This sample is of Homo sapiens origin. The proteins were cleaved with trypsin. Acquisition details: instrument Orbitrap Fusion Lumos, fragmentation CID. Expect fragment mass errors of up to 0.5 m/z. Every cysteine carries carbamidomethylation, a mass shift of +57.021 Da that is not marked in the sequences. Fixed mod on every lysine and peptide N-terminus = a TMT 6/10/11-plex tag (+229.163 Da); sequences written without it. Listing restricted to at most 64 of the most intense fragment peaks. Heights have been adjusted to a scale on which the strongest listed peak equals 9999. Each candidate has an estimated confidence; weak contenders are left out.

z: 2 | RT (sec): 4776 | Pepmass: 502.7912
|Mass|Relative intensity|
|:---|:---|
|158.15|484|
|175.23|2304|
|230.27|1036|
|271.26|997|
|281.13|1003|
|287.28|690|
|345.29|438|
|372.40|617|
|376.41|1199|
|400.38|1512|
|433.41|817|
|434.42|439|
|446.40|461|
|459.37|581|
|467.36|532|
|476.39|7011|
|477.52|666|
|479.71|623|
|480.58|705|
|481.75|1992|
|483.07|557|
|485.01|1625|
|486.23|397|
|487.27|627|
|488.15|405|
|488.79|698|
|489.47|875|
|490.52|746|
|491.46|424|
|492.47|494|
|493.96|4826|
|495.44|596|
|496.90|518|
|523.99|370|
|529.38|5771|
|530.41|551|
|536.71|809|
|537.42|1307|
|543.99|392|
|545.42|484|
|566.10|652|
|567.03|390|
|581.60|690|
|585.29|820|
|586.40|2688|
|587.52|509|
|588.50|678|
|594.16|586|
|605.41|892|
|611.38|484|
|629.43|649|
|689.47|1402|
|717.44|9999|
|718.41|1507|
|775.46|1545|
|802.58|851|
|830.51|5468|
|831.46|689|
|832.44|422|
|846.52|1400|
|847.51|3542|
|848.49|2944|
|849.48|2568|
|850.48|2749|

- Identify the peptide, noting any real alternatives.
    GLEGMIR (99%)

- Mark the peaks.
  175.23 [y1] | 476.39 [y4] | 605.41 [y5] | 718.41 [y6] | 287.28 [b1] | 400.38 [b2] | 529.38 [b3] | 586.40 [b4] | 717.44 [b5] | 830.51 [b6] | 158.15 [y1-17] | 271.26 [y2-17] | 459.37 [y4-17] | 372.40 [a2] | 689.47 [a5] | 802.58 [a6] | 493.96 [p-18^2] | 477.52 [y4+i] | 530.41 [b3+i] | 587.52 [b4+i] | 831.46 [b6+i]

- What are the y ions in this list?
  y1, y4, y5 and y6.

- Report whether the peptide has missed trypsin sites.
  The peptide contains none.